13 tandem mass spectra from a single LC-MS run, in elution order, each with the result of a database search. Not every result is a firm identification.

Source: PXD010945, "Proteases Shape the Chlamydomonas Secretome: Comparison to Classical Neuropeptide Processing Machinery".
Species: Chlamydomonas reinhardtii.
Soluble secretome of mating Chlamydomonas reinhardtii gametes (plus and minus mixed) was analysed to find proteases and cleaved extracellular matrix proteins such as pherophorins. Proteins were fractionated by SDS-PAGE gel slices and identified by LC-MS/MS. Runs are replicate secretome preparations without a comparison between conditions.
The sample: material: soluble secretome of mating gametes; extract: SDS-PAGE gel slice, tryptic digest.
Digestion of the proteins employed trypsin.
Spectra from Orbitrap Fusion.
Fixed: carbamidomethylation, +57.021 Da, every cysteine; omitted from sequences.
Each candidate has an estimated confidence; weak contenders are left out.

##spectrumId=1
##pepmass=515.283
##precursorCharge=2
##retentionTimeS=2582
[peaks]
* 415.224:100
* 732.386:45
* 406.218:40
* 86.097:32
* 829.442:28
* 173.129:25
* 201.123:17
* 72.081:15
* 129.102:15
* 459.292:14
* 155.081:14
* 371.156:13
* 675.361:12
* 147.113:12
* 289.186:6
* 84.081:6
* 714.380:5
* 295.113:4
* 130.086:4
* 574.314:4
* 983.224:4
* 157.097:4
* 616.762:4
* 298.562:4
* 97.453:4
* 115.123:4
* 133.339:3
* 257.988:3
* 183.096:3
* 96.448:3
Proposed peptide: LSPGTDGIAAK
Match probability: 99%
Next best: none
Theoretical neutral mass: 1028.5502 Da; Bonds covered: 7 of 10; Source protein: acylaminoacyl-peptidase (CHLRE_05g241650v5, A0A2K3DSH4)
Assignments: {"84.08": "Imm-K-NH3", "86.10": "Imm-L/I", "129.10": "y1-H2O+", "130.09": "y1-NH3+", "147.11": "y1+", "155.08": "int. PG", "173.13": "a2+", "201.12": "b2+", "289.19": "y3+", "371.16": "int. PGTD", "406.22": "y9-H2O++", "415.22": "y9++", "459.29": "y5+", "574.31": "y6+", "675.36": "y7+", "714.38": "y8-H2O+", "732.39": "y8+", "829.44": "y9+"}

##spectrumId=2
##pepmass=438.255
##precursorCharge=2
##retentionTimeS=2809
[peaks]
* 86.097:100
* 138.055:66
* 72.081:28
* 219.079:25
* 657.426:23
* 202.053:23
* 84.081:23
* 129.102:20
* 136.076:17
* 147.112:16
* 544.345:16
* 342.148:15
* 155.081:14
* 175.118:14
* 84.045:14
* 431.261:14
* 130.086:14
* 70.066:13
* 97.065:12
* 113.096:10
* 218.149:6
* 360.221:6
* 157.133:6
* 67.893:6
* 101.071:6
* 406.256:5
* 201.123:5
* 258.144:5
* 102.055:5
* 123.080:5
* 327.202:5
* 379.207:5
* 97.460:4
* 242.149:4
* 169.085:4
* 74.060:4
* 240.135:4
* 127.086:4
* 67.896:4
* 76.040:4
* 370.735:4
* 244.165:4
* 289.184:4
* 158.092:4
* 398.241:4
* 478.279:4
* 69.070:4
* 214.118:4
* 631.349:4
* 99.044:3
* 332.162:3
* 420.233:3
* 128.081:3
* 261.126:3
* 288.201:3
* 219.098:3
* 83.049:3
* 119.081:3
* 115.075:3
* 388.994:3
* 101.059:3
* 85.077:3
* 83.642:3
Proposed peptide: AM[Oxidation]LLAAAAK
Match probability: 99%
Next best: none
Theoretical neutral mass: 874.4946 Da; Bonds covered: 7 of 8
Assignments: {"84.08": "Imm-K-NH3", "86.10": "Imm-L/I", "129.10": "y1-H2O+", "130.09": "y1-NH3+", "147.11": "y1+", "155.08": "b2-CH4SO+", "201.12": "y2-NH3+", "214.12": "int. AAA", "218.15": "y2+", "219.08": "b2+", "289.18": "y3+", "327.20": "int. LAAA", "332.16": "b3+", "360.22": "y4+", "406.26": "precursor-CH4SO++", "431.26": "y5+", "544.35": "y6+", "657.43": "y7+"}

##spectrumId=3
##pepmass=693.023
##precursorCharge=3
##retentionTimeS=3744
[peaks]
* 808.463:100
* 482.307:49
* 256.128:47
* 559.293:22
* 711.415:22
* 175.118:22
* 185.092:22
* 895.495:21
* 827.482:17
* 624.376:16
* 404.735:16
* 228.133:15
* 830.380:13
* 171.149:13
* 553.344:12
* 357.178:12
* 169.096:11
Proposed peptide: TPSSTPSATPSPASPSAAPPLR
Match probability: 90%
Next best: none
Theoretical neutral mass: 2076.0487 Da; Bonds covered: 8 of 21; Source protein: Uncharacterized protein (CHLRE_02g095600v5, A0A2K3E1Z9)
Assignments: {"169.10": "int. PA", "175.12": "y1+", "185.09": "int. PS", "256.13": "int. PSA", "357.18": "int. TPSA", "404.74": "y8++", "482.31": "y4+", "553.34": "y5+", "624.38": "y6+", "711.42": "y7+", "808.46": "y8+", "830.38": "b9+", "895.50": "y9+"}

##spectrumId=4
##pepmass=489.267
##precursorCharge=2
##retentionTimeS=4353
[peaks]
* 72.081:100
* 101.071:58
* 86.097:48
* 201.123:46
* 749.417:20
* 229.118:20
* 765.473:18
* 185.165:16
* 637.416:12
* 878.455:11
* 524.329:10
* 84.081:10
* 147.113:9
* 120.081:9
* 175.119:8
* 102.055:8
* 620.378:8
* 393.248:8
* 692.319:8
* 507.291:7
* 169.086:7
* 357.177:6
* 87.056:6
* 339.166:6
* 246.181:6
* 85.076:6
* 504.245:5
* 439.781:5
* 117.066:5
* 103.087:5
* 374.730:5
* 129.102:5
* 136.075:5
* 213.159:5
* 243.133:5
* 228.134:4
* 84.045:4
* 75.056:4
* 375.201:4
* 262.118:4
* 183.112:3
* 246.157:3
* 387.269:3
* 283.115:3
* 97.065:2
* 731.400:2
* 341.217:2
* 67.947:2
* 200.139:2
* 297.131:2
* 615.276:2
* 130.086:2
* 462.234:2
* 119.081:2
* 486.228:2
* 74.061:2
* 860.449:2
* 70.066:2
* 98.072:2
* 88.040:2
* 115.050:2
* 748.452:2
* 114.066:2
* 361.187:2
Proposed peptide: VEELNFVK
Match probability: 99%
Next best: none
Theoretical neutral mass: 976.5229 Da; Bonds covered: 7 of 7; Source protein: MYND-type domain-containing protein (CHLRE_17g738950v5, A0A2K3CRL4)
Assignments: {"72.08": "Imm-V", "84.05": "Imm-E-H2O", "84.08": "Imm-K-NH3", "86.10": "Imm-L/I", "87.06": "Imm-N", "102.06": "Imm-E", "120.08": "Imm-F", "129.10": "y1-H2O+", "130.09": "y1-NH3+", "147.11": "y1+", "200.14": "int. LN-CO", "201.12": "a2+", "228.13": "int. LN", "229.12": "b2+", "243.13": "int. EL", "246.18": "y2+", "262.12": "int. NF", "339.17": "int. ELN-H2O", "357.18": "int. ELN", "361.19": "int. NFV", "375.20": "int. LNF", "393.25": "y3+", "504.25": "int. ELNF", "507.29": "y4+", "620.38": "y5+", "731.40": "y6-H2O+", "749.42": "y6+", "860.45": "y7-H2O+", "878.46": "y7+"}

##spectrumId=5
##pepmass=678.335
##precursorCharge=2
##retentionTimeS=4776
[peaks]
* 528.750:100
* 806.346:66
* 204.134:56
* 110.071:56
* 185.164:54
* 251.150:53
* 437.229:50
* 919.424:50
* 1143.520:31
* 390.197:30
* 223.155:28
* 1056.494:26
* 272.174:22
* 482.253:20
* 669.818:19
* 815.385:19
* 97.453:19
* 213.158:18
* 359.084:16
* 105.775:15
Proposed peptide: WLHLSDVDGEGK
Match probability: 90%
Next best: none
Theoretical neutral mass: 1354.6517 Da; Bonds covered: 5 of 11
Assignments: {"110.07": "Imm-H", "204.13": "y2+", "223.16": "int. LH-CO", "251.15": "int. LH", "272.17": "a2+", "390.20": "y4+", "437.23": "b3+", "528.75": "y10++", "669.82": "precursor-NH3++", "806.35": "y8+", "1056.49": "y10+"}

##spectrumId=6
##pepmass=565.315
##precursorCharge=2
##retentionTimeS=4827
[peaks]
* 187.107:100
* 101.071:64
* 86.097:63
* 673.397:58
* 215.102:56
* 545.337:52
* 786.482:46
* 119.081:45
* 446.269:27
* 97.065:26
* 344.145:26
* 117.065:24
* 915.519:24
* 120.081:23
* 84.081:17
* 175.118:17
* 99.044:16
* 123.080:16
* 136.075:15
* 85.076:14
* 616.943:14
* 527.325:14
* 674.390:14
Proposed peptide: DVELQVTGIR
Match probability: 99%
Next best: none
Theoretical neutral mass: 1128.6139 Da; Bonds covered: 6 of 9; Source protein: aspartate--tRNA ligase (CHLRE_06g279150v5, A8J1X8)
Assignments: {"86.10": "Imm-L/I", "101.07": "Imm-Q", "175.12": "y1+", "187.11": "a2+", "215.10": "b2+", "344.15": "b3+", "446.27": "y4+", "527.33": "y5-H2O+", "545.34": "y5+", "673.40": "y6+", "786.48": "y7+", "915.52": "y8+"}

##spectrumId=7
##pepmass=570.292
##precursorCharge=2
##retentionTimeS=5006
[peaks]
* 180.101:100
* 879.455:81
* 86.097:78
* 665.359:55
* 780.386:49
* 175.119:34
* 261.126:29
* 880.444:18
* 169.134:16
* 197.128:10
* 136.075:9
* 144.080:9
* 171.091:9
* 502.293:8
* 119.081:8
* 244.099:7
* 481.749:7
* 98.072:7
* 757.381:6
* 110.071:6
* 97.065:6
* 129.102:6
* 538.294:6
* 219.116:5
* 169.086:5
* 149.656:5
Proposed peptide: LM[Oxidation]VDYVLDR
Match probability: 99%
Next best: none
Theoretical neutral mass: 1138.5692 Da; Bonds covered: 5 of 8; Source protein: Uncharacterized protein (CHLRE_13g565650v5, A8HRQ4)
Assignments: {"86.10": "Imm-L/I", "136.08": "Imm-Y", "175.12": "y1+", "197.13": "b2-CH4SO+", "261.13": "b2+", "502.29": "y4+", "538.29": "precursor-CH4SO++", "665.36": "y5+", "780.39": "y6+", "879.46": "y7+"}

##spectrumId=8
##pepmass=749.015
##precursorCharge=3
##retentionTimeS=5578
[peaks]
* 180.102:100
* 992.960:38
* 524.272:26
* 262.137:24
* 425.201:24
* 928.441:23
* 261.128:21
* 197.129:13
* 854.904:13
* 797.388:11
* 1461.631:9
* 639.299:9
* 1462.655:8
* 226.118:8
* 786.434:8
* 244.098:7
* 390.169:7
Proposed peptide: LM[Oxidation]EFDESDRLPSAVDVYDK
Match probability: 90%
Next best: none
Theoretical neutral mass: 2244.0256 Da; Bonds covered: 8 of 18; Source protein: Aminotransferase class I/classII large domain-containing protein (CHLRE_01g047850v5, A8HN54)
Assignments: {"197.13": "b2-CH4SO+", "261.13": "b2+", "262.14": "y2+", "390.17": "b3+", "425.20": "y3+", "524.27": "y4+", "639.30": "y5+", "797.39": "y14++", "854.90": "y15++", "928.44": "y16++", "992.96": "y17++"}

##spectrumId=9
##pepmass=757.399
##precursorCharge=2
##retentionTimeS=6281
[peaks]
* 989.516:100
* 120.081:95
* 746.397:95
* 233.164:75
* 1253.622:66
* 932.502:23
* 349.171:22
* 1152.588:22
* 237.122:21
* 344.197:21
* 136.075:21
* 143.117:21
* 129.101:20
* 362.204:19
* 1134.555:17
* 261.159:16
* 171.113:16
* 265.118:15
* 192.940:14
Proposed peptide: LFTYGSVGGGLLSDK
Match probability: 90%
Next best: none
Theoretical neutral mass: 1512.7824 Da; Bonds covered: 6 of 14; Source protein: NADP-dependent oxidoreductase domain-containing protein (CHLRE_12g518900v5, A0A2K3D3Y6)
Assignments: {"120.08": "Imm-F", "129.10": "y1-H2O+", "136.08": "Imm-Y", "143.12": "int. GL-CO", "171.11": "int. GL", "233.16": "a2+", "237.12": "int. TY-CO", "261.16": "b2+", "265.12": "int. TY", "344.20": "b3-H2O+", "349.17": "y3+", "362.20": "b3+", "746.40": "y8+", "932.50": "y10+", "989.52": "y11+", "1134.56": "y12-H2O+", "1152.59": "y12+", "1253.62": "y13+"}

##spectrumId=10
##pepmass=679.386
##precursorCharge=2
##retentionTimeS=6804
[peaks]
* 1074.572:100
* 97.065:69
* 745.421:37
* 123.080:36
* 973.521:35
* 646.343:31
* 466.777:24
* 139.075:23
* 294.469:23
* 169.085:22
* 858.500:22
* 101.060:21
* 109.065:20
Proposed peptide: IGITDLVTLEQR
Match probability: 90%
Next best: none
Theoretical neutral mass: 1356.7613 Da; Bonds covered: 5 of 11; Source protein: Pyrrolo-quinoline quinone repeat domain-containing protein (CHLRE_16g690950v5, A0A2K3CSM3)
Assignments: {"646.34": "y5+", "745.42": "y6+", "858.50": "y7+", "973.52": "y8+", "1074.57": "y9+"}

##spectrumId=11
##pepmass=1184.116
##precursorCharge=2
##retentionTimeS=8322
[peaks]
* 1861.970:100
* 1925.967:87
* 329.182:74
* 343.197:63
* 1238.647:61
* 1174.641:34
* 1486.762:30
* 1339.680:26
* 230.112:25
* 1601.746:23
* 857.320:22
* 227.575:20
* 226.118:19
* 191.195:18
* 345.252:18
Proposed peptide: ISAAVPAGVDFTPLM[Oxidation]TLYLTDR
Match probability: 60%
Next best: none
Assignments: {"226.12": "int. PAG", "230.11": "int. SAA", "329.18": "int. SAAV", "343.20": "b4+", "1174.64": "y10-CH4SO+", "1238.65": "y10+", "1339.68": "y11+", "1486.76": "b15+", "1861.97": "y17-CH4SO+", "1925.97": "y17+"}

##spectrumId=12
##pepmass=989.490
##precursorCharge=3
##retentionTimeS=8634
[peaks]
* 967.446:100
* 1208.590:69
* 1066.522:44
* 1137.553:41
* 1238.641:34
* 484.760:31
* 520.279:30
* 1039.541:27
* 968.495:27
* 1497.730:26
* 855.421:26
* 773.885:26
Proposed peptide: DRADALAAALAAQYGSAAAAAVSYEDLAGGR
Match probability: 90%
Next best: none
Theoretical neutral mass: 2965.4530 Da; Bonds covered: 8 of 30; Source protein: Uncharacterized protein (CHLRE_08g380201v5, A0A2K3DHZ1)
Assignments: {"484.76": "b10++", "520.28": "b11++", "855.42": "b9+", "967.45": "y9+", "1039.54": "b11+", "1066.52": "y10+", "1137.55": "y11+", "1208.59": "y12+", "1238.64": "b13+"}

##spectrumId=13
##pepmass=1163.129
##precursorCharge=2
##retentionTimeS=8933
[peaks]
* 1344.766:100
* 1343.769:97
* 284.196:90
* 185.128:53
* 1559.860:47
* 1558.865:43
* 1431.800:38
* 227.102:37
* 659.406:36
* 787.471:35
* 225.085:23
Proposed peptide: LAVAPEWGASPFQALGAGVATLAK
Match probability: 90%
Next best: none
Theoretical neutral mass: 2324.2529 Da; Bonds covered: 6 of 23; Source protein: Cytosol aminopeptidase domain-containing protein (CHLRE_01g007700v5, A0A2K3E592)
Assignments: {"185.13": "b2+", "227.10": "int. PE", "284.20": "b3+", "659.41": "y7+", "787.47": "y9+", "1343.77": "y14+", "1344.77": "y14+ isotope", "1558.87": "y17+", "1559.86": "y17+ isotope"}